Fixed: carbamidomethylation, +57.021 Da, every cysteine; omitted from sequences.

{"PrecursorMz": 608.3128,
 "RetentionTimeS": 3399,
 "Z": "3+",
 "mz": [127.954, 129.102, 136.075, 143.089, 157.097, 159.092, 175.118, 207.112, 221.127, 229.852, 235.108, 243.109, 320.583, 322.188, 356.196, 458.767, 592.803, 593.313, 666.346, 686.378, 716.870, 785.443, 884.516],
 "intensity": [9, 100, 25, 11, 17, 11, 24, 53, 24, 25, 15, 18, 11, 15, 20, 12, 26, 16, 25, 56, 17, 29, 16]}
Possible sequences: {"GVSFTFGQDVVHNFLR": "99%"}
Chemical formula: C84H123N23O23; Theoretical neutral mass: 1821.9162 Da; Error: +0.2 ppm; Species: Toxoplasma gondii; Residues whose order the peaks leave open: G1-V2, S3-F4, G7-D9, H12-L15
Fragment matches: {"129.102": "a(2)", "157.097": "b(2)", "175.118": "y(1)", "207.112": "internal-SF-CO", "235.108": "internal-SF", "592.803": "y(10)^2", "666.346": "y(11)^2", "686.378": "y(5)", "716.870": "y(12)^2", "785.443": "y(6)", "884.516": "y(7)"}

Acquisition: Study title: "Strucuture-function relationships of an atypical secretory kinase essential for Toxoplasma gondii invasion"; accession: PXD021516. Sampled organism(s): Toxoplasma gondii GT1. Digestion protease: trypsin. The measurements were made on Q Exactive Plus.